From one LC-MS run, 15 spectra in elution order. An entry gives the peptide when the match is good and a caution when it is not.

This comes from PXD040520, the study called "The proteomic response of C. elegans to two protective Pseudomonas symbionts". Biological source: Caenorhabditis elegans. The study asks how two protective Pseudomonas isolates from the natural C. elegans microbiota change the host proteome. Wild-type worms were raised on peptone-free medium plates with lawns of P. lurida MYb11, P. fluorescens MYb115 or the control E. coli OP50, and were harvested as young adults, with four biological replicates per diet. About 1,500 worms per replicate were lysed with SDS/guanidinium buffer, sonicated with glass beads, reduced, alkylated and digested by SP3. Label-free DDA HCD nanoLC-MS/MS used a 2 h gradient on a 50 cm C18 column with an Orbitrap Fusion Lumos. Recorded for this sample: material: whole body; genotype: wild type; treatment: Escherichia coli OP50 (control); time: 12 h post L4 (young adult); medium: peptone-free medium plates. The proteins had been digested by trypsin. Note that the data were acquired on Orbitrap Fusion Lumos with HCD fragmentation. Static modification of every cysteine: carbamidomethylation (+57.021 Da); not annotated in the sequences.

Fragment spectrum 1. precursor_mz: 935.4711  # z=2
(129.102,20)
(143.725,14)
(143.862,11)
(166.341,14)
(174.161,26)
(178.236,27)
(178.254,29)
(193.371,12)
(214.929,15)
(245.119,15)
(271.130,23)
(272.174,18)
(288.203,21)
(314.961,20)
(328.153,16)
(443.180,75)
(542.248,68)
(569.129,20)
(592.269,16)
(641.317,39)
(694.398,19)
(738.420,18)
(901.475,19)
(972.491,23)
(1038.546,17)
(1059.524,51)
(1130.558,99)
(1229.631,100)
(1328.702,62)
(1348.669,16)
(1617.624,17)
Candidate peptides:
1. [Formyl]-IEGDVVVASAYSHELPR - strong
Mods: formylation on the N-terminus | Chemical formula: C82H128N22O28 | Monoisotopic mass: 1868.9268 Da | Intensity explained: 61% | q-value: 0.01
Fragment matches: y2+ at 272.17 | y8+ at 972.49 | y9+ at 1059.52 | y10+ at 1130.56 | y11+ at 1229.63 | y12+ at 1328.70 | b2+ at 271.13 | b3+ at 328.15 | b4+ at 443.18 | b5+ at 542.25 | b6+ at 641.32

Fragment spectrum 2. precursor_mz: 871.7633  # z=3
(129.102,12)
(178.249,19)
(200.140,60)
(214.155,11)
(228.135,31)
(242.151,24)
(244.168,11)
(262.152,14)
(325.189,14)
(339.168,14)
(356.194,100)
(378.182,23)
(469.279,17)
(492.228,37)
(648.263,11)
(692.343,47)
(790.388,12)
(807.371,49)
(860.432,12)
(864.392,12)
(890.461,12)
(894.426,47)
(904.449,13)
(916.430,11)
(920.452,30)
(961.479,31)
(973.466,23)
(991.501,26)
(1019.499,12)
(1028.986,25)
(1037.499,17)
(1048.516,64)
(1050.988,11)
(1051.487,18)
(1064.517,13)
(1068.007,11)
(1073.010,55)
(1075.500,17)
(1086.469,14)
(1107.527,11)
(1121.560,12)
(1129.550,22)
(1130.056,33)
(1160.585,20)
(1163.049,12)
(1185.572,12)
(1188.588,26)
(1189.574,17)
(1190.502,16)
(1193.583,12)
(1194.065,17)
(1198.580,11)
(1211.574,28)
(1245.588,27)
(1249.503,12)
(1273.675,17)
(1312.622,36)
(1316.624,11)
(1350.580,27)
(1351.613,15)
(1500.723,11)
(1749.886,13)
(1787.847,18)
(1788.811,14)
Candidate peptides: no peptide assigned

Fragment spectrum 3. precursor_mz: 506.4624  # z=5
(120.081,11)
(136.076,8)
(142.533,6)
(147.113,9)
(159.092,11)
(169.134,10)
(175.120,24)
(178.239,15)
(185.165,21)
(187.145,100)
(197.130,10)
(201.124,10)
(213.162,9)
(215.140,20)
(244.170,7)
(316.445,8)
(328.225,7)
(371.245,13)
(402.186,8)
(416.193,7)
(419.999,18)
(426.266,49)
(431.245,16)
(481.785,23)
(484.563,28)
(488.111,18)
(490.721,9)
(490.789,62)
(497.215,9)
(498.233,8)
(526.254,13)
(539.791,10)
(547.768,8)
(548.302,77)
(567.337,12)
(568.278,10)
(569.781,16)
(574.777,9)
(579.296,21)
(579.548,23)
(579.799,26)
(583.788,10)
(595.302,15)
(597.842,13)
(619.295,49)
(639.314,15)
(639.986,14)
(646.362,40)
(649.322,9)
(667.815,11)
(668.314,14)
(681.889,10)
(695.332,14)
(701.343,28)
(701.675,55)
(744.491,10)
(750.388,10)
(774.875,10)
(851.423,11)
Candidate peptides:
1. TILVWDVDSVAPVDEGPIGRPVR, carrying a calcium ion in place of two protons (+37.947 Da) at an undetermined site - strong
Fragment matches: y1+ at 175.12 | y3+ at 371.25 | y8++ at 426.27 | y9++ at 490.79 | y10++ at 548.30 | y11++ at 597.84 | y12++ at 646.36 | y12+++ at 431.25 | y13++ at 681.89 | y16++ at 851.42 | y18+++ at 639.31 | y19+++ at 701.34 | b2+ at 215.14 | b3+ at 328.23 | y5-NH3+ at 567.34 | y9-H2O++ at 481.79 | y10-NH3++ at 539.79 | b2-H2O+ at 197.13 | a2+ at 187.15 | internal-LV-CO at 185.17 | internal-LV at 213.16 | immonium W at 159.09 | y19+++ M+1 at 701.68

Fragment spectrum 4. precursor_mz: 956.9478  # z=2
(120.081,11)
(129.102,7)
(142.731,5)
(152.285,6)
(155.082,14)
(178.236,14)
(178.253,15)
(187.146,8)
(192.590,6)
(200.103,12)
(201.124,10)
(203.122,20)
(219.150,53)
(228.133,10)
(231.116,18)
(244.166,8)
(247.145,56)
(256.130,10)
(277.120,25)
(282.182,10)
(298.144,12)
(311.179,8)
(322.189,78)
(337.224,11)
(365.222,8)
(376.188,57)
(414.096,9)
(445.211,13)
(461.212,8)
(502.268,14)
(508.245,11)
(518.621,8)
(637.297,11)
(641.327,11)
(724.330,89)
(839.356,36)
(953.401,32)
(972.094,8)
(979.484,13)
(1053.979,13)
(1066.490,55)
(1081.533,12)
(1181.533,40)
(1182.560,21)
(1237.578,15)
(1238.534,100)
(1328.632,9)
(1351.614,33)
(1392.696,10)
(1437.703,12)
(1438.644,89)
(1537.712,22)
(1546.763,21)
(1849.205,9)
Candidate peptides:
1. VFEVSLGDLNN[Deamidated]SEADFR - very strong
Mods: deamidation on N11 | Chemical formula: C83H125N21O31 | Monoisotopic mass: 1911.8850 Da | Intensity explained: 63% | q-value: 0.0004
Fragment matches: y2+ at 322.19 | y5+ at 637.30 | y6+ at 724.33 | y7+ at 839.36 | y8+ at 953.40 | y9+ at 1066.49 | y11+ at 1238.53 | y12+ at 1351.61 | y13+ at 1438.64 | y14+ at 1537.71 | b2+ at 247.15 | b3+ at 376.19 | a2+ at 219.15 | internal-SL at 201.12 | internal-LN at 228.13 | internal-FE at 277.12 | immonium F at 120.08

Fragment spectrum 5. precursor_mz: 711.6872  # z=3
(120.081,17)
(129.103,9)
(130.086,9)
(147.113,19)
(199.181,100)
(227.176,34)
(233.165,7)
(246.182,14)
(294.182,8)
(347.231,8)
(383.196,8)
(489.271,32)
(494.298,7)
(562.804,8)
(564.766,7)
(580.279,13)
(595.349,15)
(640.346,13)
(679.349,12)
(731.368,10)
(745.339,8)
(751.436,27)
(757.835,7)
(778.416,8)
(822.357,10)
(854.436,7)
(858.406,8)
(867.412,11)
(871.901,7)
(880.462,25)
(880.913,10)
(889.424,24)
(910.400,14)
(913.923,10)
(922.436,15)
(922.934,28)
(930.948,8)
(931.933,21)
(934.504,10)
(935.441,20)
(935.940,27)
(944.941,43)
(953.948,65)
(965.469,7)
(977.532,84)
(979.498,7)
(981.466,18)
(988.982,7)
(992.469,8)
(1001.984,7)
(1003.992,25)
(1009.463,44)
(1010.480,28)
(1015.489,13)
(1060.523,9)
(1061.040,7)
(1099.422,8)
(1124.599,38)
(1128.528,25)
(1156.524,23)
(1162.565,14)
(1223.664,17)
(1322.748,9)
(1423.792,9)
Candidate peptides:
1. LIESNDTVVFPEGVTFTVK with a potassium ion in place of a proton (+37.956 Da); the site is not settled - strong
Fragment matches: y1+ at 147.11 | y2+ at 246.18 | y3+ at 347.23 | y4+ at 494.30 | y5+ at 595.35 | y7+ at 751.44 | y9+ at 977.53 | y9++ at 489.27 | y10+ at 1124.60 | y10++ at 562.80 | y11+ at 1223.66 | y12+ at 1322.75 | y13+ at 1423.79 | y16++ at 889.42 | y17++ at 953.95 | y18++ at 1010.48 | b2+ at 227.18 | b8+ at 910.40 | b9+ at 1009.46 | b10+ at 1156.52 | y1-H2O+ at 129.10 | y1-NH3+ at 130.09 | y16-NH3++ at 880.91 | y17-H2O++ at 944.94 | y18-NH3++ at 1001.98 | a2+ at 199.18 | a9+ at 981.47 | internal-PEGV at 383.20 | immonium F at 120.08

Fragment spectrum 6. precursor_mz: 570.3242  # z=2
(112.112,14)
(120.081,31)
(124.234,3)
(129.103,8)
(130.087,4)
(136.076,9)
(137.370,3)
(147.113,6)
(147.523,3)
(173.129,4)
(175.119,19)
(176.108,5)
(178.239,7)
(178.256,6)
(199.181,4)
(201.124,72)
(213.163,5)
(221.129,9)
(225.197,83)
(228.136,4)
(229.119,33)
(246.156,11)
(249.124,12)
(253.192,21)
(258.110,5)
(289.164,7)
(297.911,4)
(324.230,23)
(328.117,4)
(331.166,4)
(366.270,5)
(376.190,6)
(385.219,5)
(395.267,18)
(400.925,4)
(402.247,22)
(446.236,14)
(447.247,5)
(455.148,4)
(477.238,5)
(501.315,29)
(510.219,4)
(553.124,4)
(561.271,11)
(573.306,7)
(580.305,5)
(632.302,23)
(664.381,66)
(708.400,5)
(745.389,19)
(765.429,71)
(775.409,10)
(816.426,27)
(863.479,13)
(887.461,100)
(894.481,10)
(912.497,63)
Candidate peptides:
1. [Delta:H(2)C(2)]-LIAALADAEAR - strong
Mods: an acetaldehyde adduct on the N-terminus | Monoisotopic mass: 1138.6346 Da | Intensity explained: 41% | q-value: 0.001
Fragment matches: y1+ at 175.12 | y2+ at 246.16 | y4+ at 446.24 | y5+ at 561.27 | y6+ at 632.30 | y7+ at 745.39 | y8+ at 816.43 | y9+ at 887.46 | b2+ at 253.19 | b3+ at 324.23 | b4+ at 395.27 | b9+ at 894.48 | a1+ at 112.11 | a2+ at 225.20 | internal-ADA at 258.11

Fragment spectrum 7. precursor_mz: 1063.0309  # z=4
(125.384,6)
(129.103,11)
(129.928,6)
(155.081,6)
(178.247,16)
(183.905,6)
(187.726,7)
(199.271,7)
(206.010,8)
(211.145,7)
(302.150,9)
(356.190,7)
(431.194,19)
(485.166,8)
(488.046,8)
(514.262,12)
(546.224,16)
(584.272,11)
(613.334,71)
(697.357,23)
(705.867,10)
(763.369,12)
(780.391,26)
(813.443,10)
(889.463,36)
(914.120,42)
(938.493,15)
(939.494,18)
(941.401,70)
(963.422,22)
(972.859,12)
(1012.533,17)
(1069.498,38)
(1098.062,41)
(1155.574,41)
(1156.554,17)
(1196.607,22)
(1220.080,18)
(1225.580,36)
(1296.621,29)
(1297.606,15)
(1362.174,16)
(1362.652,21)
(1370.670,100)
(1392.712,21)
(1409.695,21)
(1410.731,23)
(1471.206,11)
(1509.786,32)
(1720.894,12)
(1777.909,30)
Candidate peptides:
1. KEGAQVPLDGSNITVPGFEN[Deamidated]GNFVGPTILAGVKPNMTCYR - strong
Mods: deamidation on N20 | Chemical formula: C187H294N50O59S2 | Monoisotopic mass: 4248.0984 Da | Intensity explained: 79% | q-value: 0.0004
Fragment matches: y7+ at 941.40 | y8+ at 1069.50 | y10+ at 1225.58 | y11+ at 1296.62 | y12+ at 1409.70 | y15+ at 1720.89 | y16+ at 1777.91 | y16++ at 889.46 | y18++ at 1012.53 | y20++ at 1098.06 | y21++ at 1155.57 | y22++ at 1220.08 | y25++ at 1370.67 | y25+++ at 914.12 | b5+ at 514.26 | b6+ at 613.33 | b9+ at 938.49 | b12+ at 1196.61 | b14+ at 1410.73 | b14++ at 705.87 | b15+ at 1509.79 | y25-NH3++ at 1362.17 | b14-H2O+ at 1392.71 | b14-NH3++ at 697.36 | internal-PG at 155.08 | internal-PL at 211.15 | internal-PGF at 302.15 | internal-PGFE at 431.19 | internal-PGFEN[Deamidated] at 546.22 | internal-PLDGSN at 584.27 | b9+ M+1 at 939.49

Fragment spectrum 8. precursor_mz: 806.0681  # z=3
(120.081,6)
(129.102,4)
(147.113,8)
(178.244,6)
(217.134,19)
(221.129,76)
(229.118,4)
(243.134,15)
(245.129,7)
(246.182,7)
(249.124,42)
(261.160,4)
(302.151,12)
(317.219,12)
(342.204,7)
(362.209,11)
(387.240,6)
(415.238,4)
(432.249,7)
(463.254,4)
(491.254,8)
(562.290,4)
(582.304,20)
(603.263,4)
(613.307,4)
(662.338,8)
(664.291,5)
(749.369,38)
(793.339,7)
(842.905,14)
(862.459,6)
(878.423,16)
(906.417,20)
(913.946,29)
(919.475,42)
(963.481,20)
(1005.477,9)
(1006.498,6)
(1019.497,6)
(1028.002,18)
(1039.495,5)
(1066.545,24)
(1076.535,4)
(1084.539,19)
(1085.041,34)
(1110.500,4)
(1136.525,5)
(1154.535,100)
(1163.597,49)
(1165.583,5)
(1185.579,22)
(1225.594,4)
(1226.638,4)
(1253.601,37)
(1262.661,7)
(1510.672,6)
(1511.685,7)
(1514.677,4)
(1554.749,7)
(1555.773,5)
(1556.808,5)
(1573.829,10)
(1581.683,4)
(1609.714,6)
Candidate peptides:
1. TFLEVAAGIDDVPFGISTEDAVK and a sodium ion in place of a proton (+21.982 Da), position not fixed by the fragments - strong
Fragment matches: y1+ at 147.11 | y2+ at 246.18 | y3+ at 317.22 | y4+ at 432.25 | y6+ at 662.34 | y7+ at 749.37 | y8+ at 862.46 | y9+ at 919.48 | y10+ at 1066.55 | y11+ at 1163.60 | y11++ at 582.30 | y12+ at 1262.66 | y16++ at 842.91 | y17++ at 878.42 | y18++ at 913.95 | y19++ at 963.48 | y20++ at 1028.00 | y21++ at 1084.54 | b2+ at 249.12 | b3+ at 362.21 | b4+ at 491.25 | b11+ at 1154.54 | b12+ at 1253.60 | b15+ at 1554.75 | y1-H2O+ at 129.10 | y20-NH3++ at 1019.50 | b11-H2O+ at 1136.53 | a2+ at 221.13 | a4+ at 463.25 | internal-PF-CO at 217.13 | internal-EV at 229.12 | internal-LE at 243.13 | internal-PF at 245.13 | internal-FL at 261.16 | internal-PFG at 302.15 | internal-LEV at 342.20 | internal-PFGI at 415.24 | immonium F at 120.08 | y21++ M+1 at 1085.04

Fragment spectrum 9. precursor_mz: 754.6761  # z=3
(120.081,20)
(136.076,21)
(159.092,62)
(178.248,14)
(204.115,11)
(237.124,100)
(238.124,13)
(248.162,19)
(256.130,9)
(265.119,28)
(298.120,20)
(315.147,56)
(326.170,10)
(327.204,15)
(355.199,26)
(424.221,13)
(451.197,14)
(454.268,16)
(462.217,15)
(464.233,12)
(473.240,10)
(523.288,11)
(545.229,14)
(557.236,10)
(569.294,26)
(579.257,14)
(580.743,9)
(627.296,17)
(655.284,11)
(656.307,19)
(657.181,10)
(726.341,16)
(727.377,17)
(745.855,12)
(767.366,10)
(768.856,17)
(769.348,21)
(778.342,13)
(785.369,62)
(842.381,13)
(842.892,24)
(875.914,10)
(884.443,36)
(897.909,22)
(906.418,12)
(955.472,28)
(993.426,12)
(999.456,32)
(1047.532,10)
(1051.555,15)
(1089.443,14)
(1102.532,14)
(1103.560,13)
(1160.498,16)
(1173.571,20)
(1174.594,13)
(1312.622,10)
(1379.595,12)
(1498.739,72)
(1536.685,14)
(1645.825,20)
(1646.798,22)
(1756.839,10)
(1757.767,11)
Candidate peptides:
1. TYWQFPLDAFAVGTYSETK and a potassium ion in place of a proton (+37.956 Da), position not fixed by the fragments - strong
Fragment matches: y2+ at 248.16 | y4+ at 464.23 | y5+ at 627.30 | y7+ at 785.37 | y8+ at 884.44 | y9+ at 955.47 | y10+ at 1102.53 | y11+ at 1173.57 | y14+ at 1536.69 | y14++ at 768.86 | y15++ at 842.38 | y16++ at 906.42 | y17++ at 999.46 | b2+ at 265.12 | b3+ at 451.20 | b4+ at 579.26 | b8+ at 1089.44 | b9+ at 1160.50 | y7-H2O+ at 767.37 | y16-NH3++ at 897.91 | a2+ at 237.12 | internal-WQ at 315.15 | internal-WQF at 462.22 | immonium F at 120.08 | immonium Y at 136.08 | immonium W at 159.09

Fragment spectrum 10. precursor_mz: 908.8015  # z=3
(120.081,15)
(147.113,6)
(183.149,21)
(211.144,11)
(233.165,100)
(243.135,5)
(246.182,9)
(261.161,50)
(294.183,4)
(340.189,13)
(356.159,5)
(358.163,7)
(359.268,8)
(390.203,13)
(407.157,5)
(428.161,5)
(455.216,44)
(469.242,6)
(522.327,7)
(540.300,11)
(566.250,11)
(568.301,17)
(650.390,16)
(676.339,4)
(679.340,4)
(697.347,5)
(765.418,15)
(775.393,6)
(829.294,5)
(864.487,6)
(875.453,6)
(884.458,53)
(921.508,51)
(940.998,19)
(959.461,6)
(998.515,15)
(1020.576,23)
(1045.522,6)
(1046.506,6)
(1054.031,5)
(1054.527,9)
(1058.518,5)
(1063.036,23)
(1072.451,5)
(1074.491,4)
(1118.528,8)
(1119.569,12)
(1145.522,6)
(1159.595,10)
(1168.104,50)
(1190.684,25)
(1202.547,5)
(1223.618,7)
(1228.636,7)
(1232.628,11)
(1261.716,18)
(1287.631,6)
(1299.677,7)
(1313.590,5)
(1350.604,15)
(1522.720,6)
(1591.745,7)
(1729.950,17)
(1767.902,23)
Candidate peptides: unidentified

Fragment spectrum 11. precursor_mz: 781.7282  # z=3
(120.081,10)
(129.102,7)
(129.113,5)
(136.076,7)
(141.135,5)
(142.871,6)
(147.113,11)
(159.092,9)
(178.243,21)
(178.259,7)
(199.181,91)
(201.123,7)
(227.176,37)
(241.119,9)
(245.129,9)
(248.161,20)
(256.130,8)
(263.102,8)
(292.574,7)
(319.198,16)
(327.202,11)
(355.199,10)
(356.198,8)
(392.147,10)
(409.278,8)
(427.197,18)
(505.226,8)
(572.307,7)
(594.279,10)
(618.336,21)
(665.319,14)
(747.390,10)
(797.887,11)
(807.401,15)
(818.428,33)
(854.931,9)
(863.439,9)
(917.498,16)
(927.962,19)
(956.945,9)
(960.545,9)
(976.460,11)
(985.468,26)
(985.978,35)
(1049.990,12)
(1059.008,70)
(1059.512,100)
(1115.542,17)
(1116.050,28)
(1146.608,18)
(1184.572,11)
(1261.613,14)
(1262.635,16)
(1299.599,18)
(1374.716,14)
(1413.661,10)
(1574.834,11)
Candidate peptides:
1. ILFDELSLLDTQVAEGELATK plus a potassium ion in place of a proton (+37.956 Da), site not determined - strong
Fragment matches: y1+ at 147.11 | y2+ at 248.16 | y3+ at 319.20 | y7+ at 747.39 | y8+ at 818.43 | y9+ at 917.50 | y11+ at 1146.61 | y13+ at 1374.72 | y15+ at 1574.83 | y17++ at 927.96 | y18++ at 985.47 | y19++ at 1059.01 | y20++ at 1115.54 | b2+ at 227.18 | y1-H2O+ at 129.10 | y18-H2O++ at 976.46 | a2+ at 199.18 | internal-LS at 201.12 | internal-FD at 263.10 | immonium F at 120.08 | y18++ M+1 at 985.98 | y19++ M+1 at 1059.51 | y20++ M+1 at 1116.05

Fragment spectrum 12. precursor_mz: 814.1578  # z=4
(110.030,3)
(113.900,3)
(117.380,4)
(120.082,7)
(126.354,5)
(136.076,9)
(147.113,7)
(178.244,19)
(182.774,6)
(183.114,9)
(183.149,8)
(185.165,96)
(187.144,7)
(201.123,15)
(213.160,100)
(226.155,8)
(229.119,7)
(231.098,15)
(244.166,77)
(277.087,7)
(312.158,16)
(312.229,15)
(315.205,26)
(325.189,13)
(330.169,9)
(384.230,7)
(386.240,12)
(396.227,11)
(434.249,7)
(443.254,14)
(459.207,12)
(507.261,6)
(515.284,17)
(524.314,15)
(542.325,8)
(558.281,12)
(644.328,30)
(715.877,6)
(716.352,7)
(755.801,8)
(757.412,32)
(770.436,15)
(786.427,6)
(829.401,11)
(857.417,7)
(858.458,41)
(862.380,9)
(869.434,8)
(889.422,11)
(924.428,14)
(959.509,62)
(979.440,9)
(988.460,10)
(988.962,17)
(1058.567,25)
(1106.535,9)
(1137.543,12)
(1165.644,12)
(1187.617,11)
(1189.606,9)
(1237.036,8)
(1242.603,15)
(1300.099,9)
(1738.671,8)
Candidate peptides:
1. VIVTEIDPINALQAAM[Oxidation]EGYEVTTLEEAAPK plus a sodium ion in place of a proton (+21.982 Da), site not determined - strong
Fragment matches: y1+ at 147.11 | y2+ at 244.17 | y3+ at 315.21 | y4+ at 386.24 | y5+ at 515.28 | y6+ at 644.33 | y7+ at 757.41 | y8+ at 858.46 | y9+ at 959.51 | y10+ at 1058.57 | y11+ at 1187.62 | y17++ at 924.43 | y18++ at 988.46 | y21++ at 1137.54 | y23++ at 1242.60 | y24++ at 1300.10 | b2+ at 213.16 | b3+ at 312.23 | b5+ at 542.33 | b7+ at 770.44 | b11+ at 1165.64 | y2-H2O+ at 226.16 | y18-H2O++ at 979.44 | b5-H2O+ at 524.31 | a2+ at 185.17 | internal-VT-H2O at 183.11 | internal-VT at 201.12 | internal-ID at 229.12 | internal-TE at 231.10 | internal-VTE-H2O at 312.16 | internal-PIN at 325.19 | internal-VTE at 330.17 | internal-PINA at 396.23 | internal-IVTE at 443.25 | internal-TEID at 459.21 | immonium Y at 136.08 | y18++ M+1 at 988.96

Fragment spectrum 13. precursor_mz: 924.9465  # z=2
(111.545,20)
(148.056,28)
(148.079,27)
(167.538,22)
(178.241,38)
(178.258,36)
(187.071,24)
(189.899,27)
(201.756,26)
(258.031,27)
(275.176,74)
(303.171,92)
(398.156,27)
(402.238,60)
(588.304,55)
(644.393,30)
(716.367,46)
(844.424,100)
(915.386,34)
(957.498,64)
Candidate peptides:
1. [Delta:H(2)C(2)]-LYVADQQLVDAADETTA - weak
Fragment matches: b2+ at 303.17 | b3+ at 402.24 | b5+ at 588.30 | b6+ at 716.37 | b7+ at 844.42 | b8+ at 957.50 | a2+ at 275.18 | internal-AD at 187.07

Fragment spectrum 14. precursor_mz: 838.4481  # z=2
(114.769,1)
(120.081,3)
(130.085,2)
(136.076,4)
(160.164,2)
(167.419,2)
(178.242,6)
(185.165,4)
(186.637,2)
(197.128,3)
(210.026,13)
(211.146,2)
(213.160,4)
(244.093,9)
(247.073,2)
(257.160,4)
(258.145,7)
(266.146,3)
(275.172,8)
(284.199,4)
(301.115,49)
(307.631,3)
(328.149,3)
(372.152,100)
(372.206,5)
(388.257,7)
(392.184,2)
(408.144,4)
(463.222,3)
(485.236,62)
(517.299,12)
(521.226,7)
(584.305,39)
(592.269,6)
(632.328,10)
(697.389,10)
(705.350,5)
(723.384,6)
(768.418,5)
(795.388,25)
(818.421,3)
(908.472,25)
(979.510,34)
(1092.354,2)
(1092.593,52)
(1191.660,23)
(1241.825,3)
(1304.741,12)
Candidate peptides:
1. [Formyl]-GTGGALVLAIYDEIQK - strong
Mods: formylation on the N-terminus | Chemical formula: C75H122N18O25 | Monoisotopic mass: 1674.8829 Da | Intensity explained: 87% | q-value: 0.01
Fragment matches: y2+ at 275.17 | y3+ at 388.26 | y4+ at 517.30 | y5+ at 632.33 | y6+ at 795.39 | y7+ at 908.47 | y8+ at 979.51 | y9+ at 1092.59 | y10+ at 1191.66 | y11+ at 1304.74 | b3+ at 244.09 | b4+ at 301.12 | b5+ at 372.15 | b6+ at 485.24 | b7+ at 584.31 | b8+ at 697.39 | y1-NH3+ at 130.09 | y2-H2O+ at 257.16 | y2-NH3+ at 258.15 | internal-LV-CO at 185.17 | internal-LV at 213.16 | internal-ALV at 284.20 | internal-IYD at 392.18 | internal-YDE at 408.14 | internal-AIYD at 463.22 | internal-IYDE at 521.23 | immonium Y at 136.08

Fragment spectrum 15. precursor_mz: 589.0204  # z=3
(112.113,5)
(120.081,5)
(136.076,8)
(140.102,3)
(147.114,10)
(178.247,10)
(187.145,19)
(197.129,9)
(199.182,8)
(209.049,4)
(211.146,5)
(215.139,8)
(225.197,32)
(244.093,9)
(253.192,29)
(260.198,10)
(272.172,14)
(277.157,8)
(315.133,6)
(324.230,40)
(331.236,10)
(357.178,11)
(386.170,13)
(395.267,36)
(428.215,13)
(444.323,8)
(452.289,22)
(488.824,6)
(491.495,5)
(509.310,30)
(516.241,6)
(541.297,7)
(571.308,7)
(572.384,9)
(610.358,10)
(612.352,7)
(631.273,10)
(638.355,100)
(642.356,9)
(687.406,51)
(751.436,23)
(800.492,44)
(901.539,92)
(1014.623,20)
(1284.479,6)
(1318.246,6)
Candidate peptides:
1. [Delta:H(2)C(2)]-ILAAGGEIITLDQLALK - strong
Mods: an acetaldehyde adduct on the N-terminus | Monoisotopic mass: 1764.0397 Da | Intensity explained: 82% | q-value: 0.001
Fragment matches: y1+ at 147.11 | y2+ at 260.20 | y3+ at 331.24 | y4+ at 444.32 | y5+ at 572.38 | y6+ at 687.41 | y7+ at 800.49 | y8+ at 901.54 | y9+ at 1014.62 | b2+ at 253.19 | b3+ at 324.23 | b4+ at 395.27 | b5+ at 452.29 | b6+ at 509.31 | b7+ at 638.36 | b8+ at 751.44 | a1+ at 112.11 | a2+ at 225.20 | a7+ at 610.36 | internal-IT-CO at 187.15 | internal-IT-H2O at 197.13 | internal-IT at 215.14 | internal-DQ at 244.09 | internal-AGGE at 315.13 | internal-LDQ at 357.18 | internal-DQLA at 428.22